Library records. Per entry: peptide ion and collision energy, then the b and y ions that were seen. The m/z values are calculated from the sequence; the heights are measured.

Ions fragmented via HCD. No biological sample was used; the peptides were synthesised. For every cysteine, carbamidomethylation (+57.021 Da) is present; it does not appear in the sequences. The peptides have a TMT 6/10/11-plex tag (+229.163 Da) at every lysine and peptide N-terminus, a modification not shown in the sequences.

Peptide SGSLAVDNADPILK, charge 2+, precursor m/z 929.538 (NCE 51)
317.2022 (I=23) (b_1)
374.2237 (I=32) (b_2)
376.2757 (I=27) (y_1)
461.2557 (I=100) (b_3)
489.3598 (I=16) (y_2)
574.3398 (I=54) (b_4)
602.4438 (I=2) (y_3)
645.3769 (I=37) (b_5)
699.4966 (I=5) (y_4)
744.4453 (I=4) (b_6)
859.4723 (I=12) (b_7)
973.5152 (I=2) (b_8)

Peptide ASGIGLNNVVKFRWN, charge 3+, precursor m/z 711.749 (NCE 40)
133.0608 (I=8) (y_1)
301.2073 (I=29) (b_1)
319.1401 (I=8) (y_2)
388.2393 (I=15) (b_2)
445.2608 (I=46) (b_3)
475.2412 (I=10) (y_3)
558.3448 (I=34) (b_4)
615.3663 (I=100) (b_5)
622.3096 (I=9) (y_4)
703.3987 (I=10) (y_9++)
728.4504 (I=34) (b_6)
788.4515 (I=8) (y_11++)
842.4933 (I=31) (b_7)
873.5043 (I=8) (y_13++)
956.5363 (I=23) (b_8)
979.5675 (I=13) (y_5)
1055.6046 (I=7) (b_9)
1078.6359 (I=14) (y_6)

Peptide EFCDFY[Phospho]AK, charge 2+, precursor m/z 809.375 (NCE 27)
359.2128 (I=62) (b_1)
376.2757 (I=38) (y_1)
447.3128 (I=20) (y_2)
506.2812 (I=35) (b_2)
630.2721 (I=4) (y_7++)
666.3119 (I=17) (b_3)
690.3425 (I=16) (y_3)
781.3388 (I=100) (b_4)
837.4109 (I=94) (y_4)
928.4072 (I=15) (b_5)
952.4379 (I=18) (y_5)
1112.4685 (I=16) (y_6)
1171.4369 (I=12) (b_6)
1242.4740 (I=15) (b_7)
1259.5370 (I=25) (y_7)

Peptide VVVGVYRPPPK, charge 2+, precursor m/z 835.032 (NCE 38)
329.2386 (I=89) (b_1)
376.2757 (I=15) (y_1)
412.2712 (I=3) (y_5++)
428.3070 (I=67) (b_2)
473.3285 (I=22) (y_2)
501.8185 (I=8) (b_7++)
527.3754 (I=32) (b_3)
550.3449 (I=3) (b_8++)
570.3813 (I=35) (y_3)
584.3969 (I=27) (b_4)
647.3976 (I=2) (b_10++)
667.4340 (I=100) (y_4)
670.9162 (I=3) (y_10++)
683.4653 (I=25) (b_5)
823.5352 (I=4) (y_5)
846.5287 (I=12) (b_6)
986.5984 (I=13) (y_6)
1002.6298 (I=22) (b_7)
1085.6669 (I=4) (y_7)
1142.6884 (I=28) (y_8)
1241.7567 (I=28) (y_9)
1340.8252 (I=36) (y_10)

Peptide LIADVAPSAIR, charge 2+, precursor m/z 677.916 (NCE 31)
175.1190 (I=41) (y_1)
288.2030 (I=1) (y_2)
343.2543 (I=62) (b_1)
359.2401 (I=1) (y_3)
456.3383 (I=38) (b_2)
527.3754 (I=14) (b_3)
543.3250 (I=19) (y_5)
614.3621 (I=18) (y_6)
642.4024 (I=100) (b_4)
713.4304 (I=100) (y_7)
741.4708 (I=26) (b_5)
812.5079 (I=57) (b_6)
828.4574 (I=19) (y_8)
899.4945 (I=50) (y_9)
996.5927 (I=4) (b_8)
1012.5786 (I=55) (y_10)
1067.6299 (I=12) (b_9)
1180.7139 (I=16) (b_10)

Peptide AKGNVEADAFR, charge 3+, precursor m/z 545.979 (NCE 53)
175.1190 (I=100) (y_1)
301.2073 (I=19) (b_1)
322.1874 (I=11) (y_2)
329.7362 (I=6) (b_2++)
358.2470 (I=7) (b_3++)
393.2245 (I=82) (y_3)
415.2684 (I=54) (b_4++)
464.8026 (I=14) (b_5++)
508.2514 (I=6) (y_4)
529.3240 (I=25) (b_6++)
564.8425 (I=3) (b_7++)
579.2885 (I=11) (y_5)
622.3560 (I=5) (b_8++)
708.3311 (I=4) (y_6)
807.3995 (I=2) (y_7)
829.5296 (I=3) (b_4)
978.4639 (I=2) (y_9)